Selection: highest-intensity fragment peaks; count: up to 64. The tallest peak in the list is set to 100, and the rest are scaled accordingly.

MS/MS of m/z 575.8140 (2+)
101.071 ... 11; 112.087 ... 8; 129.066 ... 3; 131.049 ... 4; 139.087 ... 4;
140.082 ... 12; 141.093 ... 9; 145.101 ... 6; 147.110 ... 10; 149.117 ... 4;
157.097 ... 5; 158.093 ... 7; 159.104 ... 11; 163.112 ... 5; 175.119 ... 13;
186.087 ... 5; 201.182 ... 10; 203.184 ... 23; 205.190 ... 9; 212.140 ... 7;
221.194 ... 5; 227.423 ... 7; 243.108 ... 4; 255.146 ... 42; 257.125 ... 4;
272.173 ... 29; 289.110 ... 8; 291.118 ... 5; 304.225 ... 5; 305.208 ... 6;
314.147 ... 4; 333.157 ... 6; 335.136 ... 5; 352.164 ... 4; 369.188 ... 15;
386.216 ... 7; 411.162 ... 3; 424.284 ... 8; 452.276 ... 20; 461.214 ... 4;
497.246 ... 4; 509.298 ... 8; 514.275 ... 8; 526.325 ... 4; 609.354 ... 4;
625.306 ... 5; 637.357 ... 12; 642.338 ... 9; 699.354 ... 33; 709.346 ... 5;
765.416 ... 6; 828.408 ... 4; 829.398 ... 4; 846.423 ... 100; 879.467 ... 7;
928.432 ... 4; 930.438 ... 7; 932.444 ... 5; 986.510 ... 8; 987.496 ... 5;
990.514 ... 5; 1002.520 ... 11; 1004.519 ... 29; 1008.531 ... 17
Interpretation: [+304.2054]-FGQQNPR (99%)
Modifications: an iTRAQ 8-plex tag on the N-terminus; Precursor error: -5.5 ppm; Bond coverage: 6 of 6; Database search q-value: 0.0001; From protein: Zinc finger CCCH domain-containing protein 15 (ZC3H15, A0A8C2PHL7); Measured neutral mass: 1149.613 Da
Matched peaks:
* 101.071 = Imm-Q
* 112.087 = Imm-R-NH3
* 158.093 = y1-NH3+
* 175.119 = y1+
* 255.146 = y2-NH3+
* 272.173 = y2+
* 314.147 = int(GQQ)
* 369.188 = y3-NH3+
* 386.216 = y3+
* 424.284 = a1+
* 452.276 = b1+
* 497.246 = y4-NH3+
* 509.298 = b2+
* 514.275 = y4+
* 609.354 = a3+
* 625.306 = y5-NH3+
* 637.357 = b3+
* 642.338 = y5+
* 699.354 = y6+
* 765.416 = b4+
* 879.467 = b5+

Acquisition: Sample origin: Capra hircus. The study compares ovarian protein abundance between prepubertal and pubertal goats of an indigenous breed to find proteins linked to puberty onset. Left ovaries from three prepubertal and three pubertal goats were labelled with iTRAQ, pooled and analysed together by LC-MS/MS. The sample: strain: Anhui white goat; material: ovary; itraq mix: prepubertal and pubertal ovaries. The protease used was trypsin. Spectra from Q Exactive HF.